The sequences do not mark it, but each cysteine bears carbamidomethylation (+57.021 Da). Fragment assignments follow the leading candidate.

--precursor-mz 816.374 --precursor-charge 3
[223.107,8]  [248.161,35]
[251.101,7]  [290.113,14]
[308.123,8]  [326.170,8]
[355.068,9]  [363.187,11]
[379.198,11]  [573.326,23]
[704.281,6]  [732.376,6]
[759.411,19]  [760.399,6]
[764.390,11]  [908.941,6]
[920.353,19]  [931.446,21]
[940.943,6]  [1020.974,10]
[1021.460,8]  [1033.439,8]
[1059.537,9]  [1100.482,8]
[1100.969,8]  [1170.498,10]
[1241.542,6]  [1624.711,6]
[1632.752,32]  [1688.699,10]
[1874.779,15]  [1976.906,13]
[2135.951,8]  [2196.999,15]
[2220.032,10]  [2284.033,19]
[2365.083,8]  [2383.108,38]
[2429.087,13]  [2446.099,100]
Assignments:
ion	m/z
a2	223.11
y2	248.16
b2	251.10
b3-H2O	290.11
b3	308.12
internal PLD	326.17
y3	363.19
y5	573.33
b6	704.28
y6	759.41
y13++	764.39
b8	920.35
y8	931.45
y16++	940.94
y17++	1020.97
b9	1033.44
y9	1059.54
b19++	1100.48
b10	1170.50
b11	1241.54
b15-CH4SO	1624.71
b15	1688.70
b16	1874.78
b19-CH4SO	2135.95
y19	2197.00
y20-CH4SO	2220.03
y20	2284.03
Best candidate: YSGVCHTDLHAM[Oxidation]KGDWPLDTK [high, 99%]
Elemental formula: C106H159N29O34S2; Monoisotopic mass: 2446.1046 Da; Cleavages seen: 16 of 20; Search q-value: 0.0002

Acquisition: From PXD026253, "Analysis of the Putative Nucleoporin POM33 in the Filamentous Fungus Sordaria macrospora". The analysed material came from Sordaria macrospora. Sample details: material: mycelium; medium: biomalt maize medium (BMM), liquid; time: 3 days growth; extract: anti-TagRFP-T pulldown, in-gel tryptic digest. The proteins were cleaved with trypsin. The spectra were recorded on Q Exactive HF. Fragments with a clear isotope pattern were recalculated as singly charged ions.